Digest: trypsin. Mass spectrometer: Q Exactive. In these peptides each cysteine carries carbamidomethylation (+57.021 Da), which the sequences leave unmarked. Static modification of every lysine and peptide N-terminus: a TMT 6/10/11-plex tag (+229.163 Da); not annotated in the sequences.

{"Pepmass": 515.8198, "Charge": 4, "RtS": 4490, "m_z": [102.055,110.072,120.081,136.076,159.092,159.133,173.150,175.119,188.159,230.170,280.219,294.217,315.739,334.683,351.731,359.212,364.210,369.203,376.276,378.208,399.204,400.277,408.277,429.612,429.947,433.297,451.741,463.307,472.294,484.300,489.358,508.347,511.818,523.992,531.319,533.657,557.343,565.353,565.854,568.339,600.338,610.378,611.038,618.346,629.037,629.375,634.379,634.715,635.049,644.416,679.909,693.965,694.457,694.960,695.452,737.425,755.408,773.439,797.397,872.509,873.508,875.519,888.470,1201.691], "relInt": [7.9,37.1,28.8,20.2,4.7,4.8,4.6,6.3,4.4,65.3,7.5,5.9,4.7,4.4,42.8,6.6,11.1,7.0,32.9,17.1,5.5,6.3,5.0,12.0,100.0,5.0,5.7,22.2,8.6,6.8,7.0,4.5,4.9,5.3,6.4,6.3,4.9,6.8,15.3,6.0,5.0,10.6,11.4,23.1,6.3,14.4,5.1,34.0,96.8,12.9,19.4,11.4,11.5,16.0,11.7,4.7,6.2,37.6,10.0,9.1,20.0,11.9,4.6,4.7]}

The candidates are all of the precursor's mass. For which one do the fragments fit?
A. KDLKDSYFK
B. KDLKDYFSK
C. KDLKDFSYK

Answer: B (KDLKDYFSK). Series b and y, matched ions: 10 for A, 13 for B and 10 for C.

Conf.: very strong, 99%
Assigned peaks: 120.081 imm(F); 136.076 imm(Y); 230.170 tag ion; 294.217 b1++; 351.731 b2++; 376.276 y1+; 408.277 b3++; 429.947 b5+++; 463.307 y2+; 484.300 b6+++; 610.378 y3+; 644.416 b5++; 679.909 y7++; 737.425 y8++; 773.439 y4+; 888.470 y5+